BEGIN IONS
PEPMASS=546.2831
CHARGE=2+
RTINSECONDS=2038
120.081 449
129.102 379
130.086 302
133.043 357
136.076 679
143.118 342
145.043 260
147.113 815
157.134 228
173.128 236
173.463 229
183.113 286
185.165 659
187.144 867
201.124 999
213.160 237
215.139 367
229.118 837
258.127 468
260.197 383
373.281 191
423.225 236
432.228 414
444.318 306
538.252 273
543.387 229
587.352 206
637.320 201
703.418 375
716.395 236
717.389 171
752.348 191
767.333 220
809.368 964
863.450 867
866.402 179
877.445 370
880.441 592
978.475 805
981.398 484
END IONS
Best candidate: LDC[Carbamidomethyl]C[Carbamidomethyl]VAIIK, near certain
PTMs: carbamidomethylation on C3 and carbamidomethylation on C4
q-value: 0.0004
Precursor neutral mass: 1090.552 Da
Marked peaks: y1-18 (129.10), y1-17 (130.09), imm. C(cam) (133.04), y1 (147.11), a2 (201.12), b2 (229.12), y2 (260.20), y3 (373.28), y7(2+) (432.23), y4 (444.32), y5 (543.39), y6 (703.42), y7 (863.45), y8 (978.48)

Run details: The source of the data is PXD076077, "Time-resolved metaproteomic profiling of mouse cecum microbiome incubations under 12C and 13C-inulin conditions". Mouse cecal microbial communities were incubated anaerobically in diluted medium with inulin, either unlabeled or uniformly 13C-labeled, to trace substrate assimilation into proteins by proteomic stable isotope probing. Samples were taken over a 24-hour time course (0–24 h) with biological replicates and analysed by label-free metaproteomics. Enzymatic digestion was performed using trypsin. The fragmentation method was HCD, and the measurements were made on Orbitrap Fusion.